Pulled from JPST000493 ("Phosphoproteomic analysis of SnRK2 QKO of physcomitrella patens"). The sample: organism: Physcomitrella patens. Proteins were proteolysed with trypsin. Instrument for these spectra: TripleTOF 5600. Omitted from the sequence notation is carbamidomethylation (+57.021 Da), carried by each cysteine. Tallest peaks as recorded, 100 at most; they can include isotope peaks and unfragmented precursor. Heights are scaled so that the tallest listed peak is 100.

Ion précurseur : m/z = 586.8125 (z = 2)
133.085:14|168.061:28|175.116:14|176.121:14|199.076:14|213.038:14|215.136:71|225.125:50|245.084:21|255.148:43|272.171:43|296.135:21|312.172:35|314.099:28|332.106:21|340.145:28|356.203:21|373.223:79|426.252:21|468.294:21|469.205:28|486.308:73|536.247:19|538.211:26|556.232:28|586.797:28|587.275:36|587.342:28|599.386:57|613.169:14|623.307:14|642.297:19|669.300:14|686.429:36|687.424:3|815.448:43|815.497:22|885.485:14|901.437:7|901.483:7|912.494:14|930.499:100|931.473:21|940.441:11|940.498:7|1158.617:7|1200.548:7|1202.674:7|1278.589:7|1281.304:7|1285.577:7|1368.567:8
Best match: EIDESLLTPR
Match probability: 99%
Molecular formula: C50H85N13O19
Calculated monoisotopic mass: 1171.6085 Da
Explained intensity: 58%
Bonds covered: 8 of 9
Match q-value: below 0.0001
Measured neutral mass: 1171.610 Da
Residues whose order the peaks leave open: E1-I2
Peak identities: {"175.116": "y1", "272.171": "y2", "373.223": "y3", "486.308": "y4", "599.386": "y5", "686.429": "y6", "815.448": "y7", "930.499": "y8", "901.437": "b8", "255.148": "y2-NH3", "468.294": "y4-H2O", "912.494": "y8-H2O", "225.125": "b2-H2O", "340.145": "b3-H2O", "556.232": "b5-H2O", "669.300": "b6-H2O", "215.136": "a2", "314.099": "DES-H2O internal", "332.106": "DES internal"}